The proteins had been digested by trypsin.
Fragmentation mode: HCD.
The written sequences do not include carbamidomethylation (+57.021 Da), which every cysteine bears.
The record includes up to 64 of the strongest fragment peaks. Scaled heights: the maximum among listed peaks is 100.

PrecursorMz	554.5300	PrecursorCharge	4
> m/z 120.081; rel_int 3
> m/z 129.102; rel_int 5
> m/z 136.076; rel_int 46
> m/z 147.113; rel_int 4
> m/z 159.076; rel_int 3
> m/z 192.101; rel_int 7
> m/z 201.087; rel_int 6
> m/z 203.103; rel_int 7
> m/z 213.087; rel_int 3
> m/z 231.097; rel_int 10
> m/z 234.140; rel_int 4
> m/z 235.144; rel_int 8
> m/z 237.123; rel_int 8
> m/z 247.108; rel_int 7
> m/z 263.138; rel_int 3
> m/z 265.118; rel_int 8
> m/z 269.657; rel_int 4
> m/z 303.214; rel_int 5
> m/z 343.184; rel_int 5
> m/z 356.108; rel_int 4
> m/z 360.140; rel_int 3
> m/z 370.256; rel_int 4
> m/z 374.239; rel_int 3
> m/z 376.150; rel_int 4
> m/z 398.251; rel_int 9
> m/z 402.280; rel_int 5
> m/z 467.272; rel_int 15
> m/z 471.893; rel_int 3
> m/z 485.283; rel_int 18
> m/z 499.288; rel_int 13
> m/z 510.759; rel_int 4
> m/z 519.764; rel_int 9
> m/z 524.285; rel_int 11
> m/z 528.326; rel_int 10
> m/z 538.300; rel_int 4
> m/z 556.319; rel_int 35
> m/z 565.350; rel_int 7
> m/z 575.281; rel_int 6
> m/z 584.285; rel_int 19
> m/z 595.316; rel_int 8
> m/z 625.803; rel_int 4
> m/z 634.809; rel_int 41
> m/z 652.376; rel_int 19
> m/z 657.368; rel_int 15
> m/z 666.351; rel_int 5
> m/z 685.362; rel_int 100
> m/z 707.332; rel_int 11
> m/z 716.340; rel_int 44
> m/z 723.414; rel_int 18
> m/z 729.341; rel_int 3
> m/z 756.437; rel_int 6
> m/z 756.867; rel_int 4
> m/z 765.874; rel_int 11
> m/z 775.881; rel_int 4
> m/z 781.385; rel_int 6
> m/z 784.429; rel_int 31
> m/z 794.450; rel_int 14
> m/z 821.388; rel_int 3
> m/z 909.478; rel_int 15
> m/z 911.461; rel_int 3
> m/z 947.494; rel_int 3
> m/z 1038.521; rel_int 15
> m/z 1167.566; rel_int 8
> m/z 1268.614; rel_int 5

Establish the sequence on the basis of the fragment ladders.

Precursor m/z 554.5300 at 4+ works out to 2214.091 Da neutral mass.

y series | from C-terminus | start H2O + H+ (19.018):
y1 147.113: +128.095 = K
y2 303.214: +156.101 = R
y3 402.280: +99.066 = V
y4 565.350: +163.070 = Y
y5 652.376: +87.026 = S
y6 723.414: +71.038 = A
y7 794.450: +71.036 = A
y8 909.478: +115.028 = D
y9 1038.521: +129.043 = E
y10 1167.566: +129.045 = E
y11 1268.614: +101.048 = T
Delta mass, final y ion to intact peptide (MH+): 946.48 = a stretch that the mass alone does not identify

b ladder, starting at 1.007 for a proton, read from the N-terminus:
b 398.251: +397.244 = a stretch that the mass alone does not identify
b 485.283: +87.032 = S
b 556.319: +71.036 = A
b 685.362: +129.043 = E
b 784.429: +99.067 = V
b 947.494: +163.065 = Y

What the steps support is [gap 397.244]SAEVYTEEDAASYVRK; they leave the rest open.

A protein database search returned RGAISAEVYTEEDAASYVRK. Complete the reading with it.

Gap 397.244 -> RGAI (397.244)
Whole peptide: calculated 2214.092 Da, measured 2214.091.

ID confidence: 0.99
Peak identities:
- 147.113: y1 +K
- 303.214: y2 +R
- 402.280: y3 +V
- 565.350: y4 +Y
- 652.376: y5 +S
- 723.414: y6 +A
- 794.450: y7 +A
- 909.478: y8 +D
- 1038.521: y9 +E
- 519.764: y9²⁺
- 1167.566: y10 +E
- 584.285: y10²⁺
- 1268.614: y11 +T
- 634.809: y11²⁺
- 716.340: y12²⁺ +Y
- 765.874: y13²⁺ +V
- 398.251: b4
- 485.283: b5 +S
- 556.319: b6 +A
- 685.362: b7 +E
- 343.184: b7²⁺
- 784.429: b8 +V
- 947.494: b9 +Y
- 129.102: y1-H2O
- 510.759: y9-H2O²⁺
- 575.281: y10-H2O²⁺
- 625.803: y11-H2O²⁺
- 707.332: y12-H2O²⁺
- 756.867: y13-H2O²⁺
- 821.388: y14-H2O²⁺
- 467.272: b5-H2O
- 234.140: b5-H2O²⁺
- 269.657: b6-H2O²⁺
- 370.256: a4
- 528.326: a6
- 657.368: a7
- 756.437: a8
- 159.076: internal-SA
- 201.087: internal-AE
- 203.103: internal-TE-CO
- 213.087: internal-TE-H2O
- 231.097: internal-TE
- 235.144: internal-VY-CO
- 237.123: internal-YT-CO
- 247.108: internal-YT-H2O
- 263.138: internal-VY
- 265.118: internal-YT
- 360.140: internal-TEE
- 136.076: imm Y